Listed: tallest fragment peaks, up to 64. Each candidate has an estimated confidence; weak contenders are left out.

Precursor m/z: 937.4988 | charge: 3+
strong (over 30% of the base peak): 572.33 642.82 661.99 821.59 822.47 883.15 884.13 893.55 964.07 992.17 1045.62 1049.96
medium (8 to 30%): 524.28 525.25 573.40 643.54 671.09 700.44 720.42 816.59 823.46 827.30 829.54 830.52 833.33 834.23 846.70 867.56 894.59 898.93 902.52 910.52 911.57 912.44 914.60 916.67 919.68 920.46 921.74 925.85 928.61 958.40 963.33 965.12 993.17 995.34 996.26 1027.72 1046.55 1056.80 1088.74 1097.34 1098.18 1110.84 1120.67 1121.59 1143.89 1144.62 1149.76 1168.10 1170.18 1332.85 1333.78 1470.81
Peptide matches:
#1 VPEVVPVTPPPVEEPVVSEEQPATGVK as its M+1 isotope (fairly confident, 85%)
PTMs: none; Chemical formula: C127H205N29O42; Theoretical neutral mass: 2808.4797 Da; Share of listed intensity explained: 29%; Order taken from the database: V1-V5, P6-V7, P9-V16, A23-K27
Peak identities: 524.28 [b5], 525.25 [b5+i], 572.33 [y6], 661.99 [b13-18(2+) or y13-18(2+)], 671.09 [y13(2+) or b13(2+)], 700.44 [y7], 720.42 [b7], 821.59 [b8], 829.54 [y8], 883.15 [b17(2+)], 958.40 [y9], 995.34 [y19(2+)], 1045.62 [y10 or y20(2+)], 1110.84 [b21-18(2+)], 1143.89 [y22(2+)], 1144.62 [y11], 1168.10 [b22(2+)]

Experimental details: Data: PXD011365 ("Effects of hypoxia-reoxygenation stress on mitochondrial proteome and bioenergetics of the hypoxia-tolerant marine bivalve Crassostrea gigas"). Origin (species): Magallana gigas. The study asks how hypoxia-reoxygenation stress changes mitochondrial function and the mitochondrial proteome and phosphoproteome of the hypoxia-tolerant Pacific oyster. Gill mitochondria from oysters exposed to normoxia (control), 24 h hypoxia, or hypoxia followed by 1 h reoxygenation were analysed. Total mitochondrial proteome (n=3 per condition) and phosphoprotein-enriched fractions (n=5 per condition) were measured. The sample: material: gill mitochondria; extract: phosphoprotein-enriched mitochondrial proteins. Enzyme used for proteolysis: trypsin. Low-resolution MS/MS; allow 0.5 m/z on fragment masses.